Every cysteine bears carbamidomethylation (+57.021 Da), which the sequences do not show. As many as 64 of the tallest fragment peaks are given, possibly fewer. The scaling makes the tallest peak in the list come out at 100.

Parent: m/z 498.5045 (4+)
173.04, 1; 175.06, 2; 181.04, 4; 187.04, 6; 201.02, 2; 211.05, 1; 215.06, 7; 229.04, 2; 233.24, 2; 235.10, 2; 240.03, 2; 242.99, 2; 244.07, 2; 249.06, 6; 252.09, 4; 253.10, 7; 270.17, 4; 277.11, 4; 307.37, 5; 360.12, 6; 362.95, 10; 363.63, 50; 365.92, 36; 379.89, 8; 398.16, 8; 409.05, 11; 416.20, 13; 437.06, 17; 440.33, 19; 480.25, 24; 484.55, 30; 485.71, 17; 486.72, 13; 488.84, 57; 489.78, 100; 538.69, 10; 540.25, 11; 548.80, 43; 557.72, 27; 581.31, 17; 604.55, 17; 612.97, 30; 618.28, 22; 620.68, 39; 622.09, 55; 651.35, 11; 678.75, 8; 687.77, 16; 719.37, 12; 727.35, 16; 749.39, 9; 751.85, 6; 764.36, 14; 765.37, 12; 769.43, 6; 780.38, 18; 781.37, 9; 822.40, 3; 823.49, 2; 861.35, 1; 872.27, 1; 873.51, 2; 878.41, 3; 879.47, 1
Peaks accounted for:
484.55: y4
242.99: y4²⁺
379.89: y6²⁺
437.06: y7²⁺
557.72: y9²⁺
622.09: y10²⁺
687.77: y11²⁺
751.85: y12²⁺
620.68: y15³⁺
618.28: b5
749.39: b6
878.41: b7
612.97: y10-H2O²⁺
604.55: b15³⁺ or y5-NH3
879.47: b7+i
Peptide call: K[+4.0251]LDQEMEQLNHHTTTR[+6.0201], very strong
Modified residues: a SILAC label on K1 and a heavy SILAC label on R16
Precursor mass error: -2.3 ppm
Protein: DNA repair protein RAD50 (RAD50, Q92878)
Location: 520-535
Observed mass: 1989.989 Da
Stretches of unproven order: L2-Q4, Q8-L9, T13-R16

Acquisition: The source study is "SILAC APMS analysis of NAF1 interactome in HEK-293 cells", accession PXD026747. Derived from Homo sapiens. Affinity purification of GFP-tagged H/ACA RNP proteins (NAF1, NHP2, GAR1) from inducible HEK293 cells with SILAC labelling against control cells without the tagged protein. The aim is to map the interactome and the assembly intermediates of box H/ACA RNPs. Recorded for this sample: strain: Flp-In T-REx 293; material: cells; time: 3 h induction. The peptides come from proteins digested with trypsin. Instrument of acquisition: LTQ Orbitrap Elite. Low-resolution MS/MS; allow 0.5 m/z on fragment masses.